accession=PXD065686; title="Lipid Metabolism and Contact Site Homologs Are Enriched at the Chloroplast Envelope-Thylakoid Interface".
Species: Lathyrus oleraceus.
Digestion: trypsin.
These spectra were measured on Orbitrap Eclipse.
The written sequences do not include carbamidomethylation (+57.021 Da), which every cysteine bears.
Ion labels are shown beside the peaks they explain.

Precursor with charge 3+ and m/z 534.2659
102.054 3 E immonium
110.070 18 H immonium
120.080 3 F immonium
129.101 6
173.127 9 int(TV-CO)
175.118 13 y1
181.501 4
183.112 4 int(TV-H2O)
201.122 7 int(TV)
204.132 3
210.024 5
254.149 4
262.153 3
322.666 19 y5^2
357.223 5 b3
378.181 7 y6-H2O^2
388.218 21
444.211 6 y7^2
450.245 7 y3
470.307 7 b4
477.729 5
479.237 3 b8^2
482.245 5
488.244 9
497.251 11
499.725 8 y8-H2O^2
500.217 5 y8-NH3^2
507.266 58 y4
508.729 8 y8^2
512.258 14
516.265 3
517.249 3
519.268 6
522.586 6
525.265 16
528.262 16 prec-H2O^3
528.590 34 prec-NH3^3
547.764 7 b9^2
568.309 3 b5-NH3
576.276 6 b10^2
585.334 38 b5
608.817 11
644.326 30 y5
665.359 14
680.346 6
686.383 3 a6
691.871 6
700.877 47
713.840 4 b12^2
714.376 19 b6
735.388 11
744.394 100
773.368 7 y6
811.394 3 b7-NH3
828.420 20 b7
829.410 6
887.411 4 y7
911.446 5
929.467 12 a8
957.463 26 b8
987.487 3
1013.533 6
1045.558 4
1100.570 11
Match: RTVLDENEHGFQR
Confidence: very high, 99%
Competing matches: none
Mods: none
Calculated mass: 1599.7754 Da
Organism: Pisum sativum
Stretches of unproven order: R1-V3, F11-Q12